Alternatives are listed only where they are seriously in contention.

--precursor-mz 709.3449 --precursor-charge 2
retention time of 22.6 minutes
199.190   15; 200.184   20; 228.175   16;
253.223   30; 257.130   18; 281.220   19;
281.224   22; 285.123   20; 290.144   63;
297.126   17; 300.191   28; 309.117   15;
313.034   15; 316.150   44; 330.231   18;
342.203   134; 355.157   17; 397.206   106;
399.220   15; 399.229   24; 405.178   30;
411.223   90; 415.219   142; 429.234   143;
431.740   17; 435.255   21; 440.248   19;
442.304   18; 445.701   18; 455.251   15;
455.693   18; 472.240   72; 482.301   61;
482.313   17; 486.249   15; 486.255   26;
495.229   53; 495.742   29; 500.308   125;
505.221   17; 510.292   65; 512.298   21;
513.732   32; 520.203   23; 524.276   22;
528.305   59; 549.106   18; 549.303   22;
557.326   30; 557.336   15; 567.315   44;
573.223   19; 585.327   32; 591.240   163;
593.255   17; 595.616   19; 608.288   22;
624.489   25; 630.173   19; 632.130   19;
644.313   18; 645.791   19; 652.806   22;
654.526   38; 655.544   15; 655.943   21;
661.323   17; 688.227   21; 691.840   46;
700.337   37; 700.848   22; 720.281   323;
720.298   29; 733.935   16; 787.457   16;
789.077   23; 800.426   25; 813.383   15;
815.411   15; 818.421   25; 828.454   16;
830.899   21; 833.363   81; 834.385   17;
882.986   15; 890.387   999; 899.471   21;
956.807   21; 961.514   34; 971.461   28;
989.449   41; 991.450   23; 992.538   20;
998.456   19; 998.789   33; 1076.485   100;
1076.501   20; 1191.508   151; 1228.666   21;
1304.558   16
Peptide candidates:
- ILDSVGIEADDDR (99%)
PTMs: none; Molecular formula: C58H96N16O25; Share of listed intensity explained: 64%; Species: Mus musculus; Measured neutral mass: 1416.675 Da
Explained peaks: y2 290.14; int(LDS) 316.15; b3 342.20; y3 405.18; b4-18 411.22; int(LDSV) 415.22; b4 429.23; y8(2+) 445.70; y9(2+) 495.23; a5 500.31; b5-18 510.29; y4 520.20; b5 528.31; b6-18 567.32; y5-18 573.22; b6 585.33; y5 591.24; y12(2+) 652.81; prec-18(2+) 700.34; y6 720.28; y7 833.36; y8 890.39; y9-18 971.46; y9 989.45; y10 1076.49; y11 1191.51

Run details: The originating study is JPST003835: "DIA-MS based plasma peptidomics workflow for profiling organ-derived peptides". The sample analysed here came from Mus musculus. Sample details: material: plasma; extract: endogenous peptide extract. The experiment did not involve protease digestion of the sample. Acquired on timsTOF HT.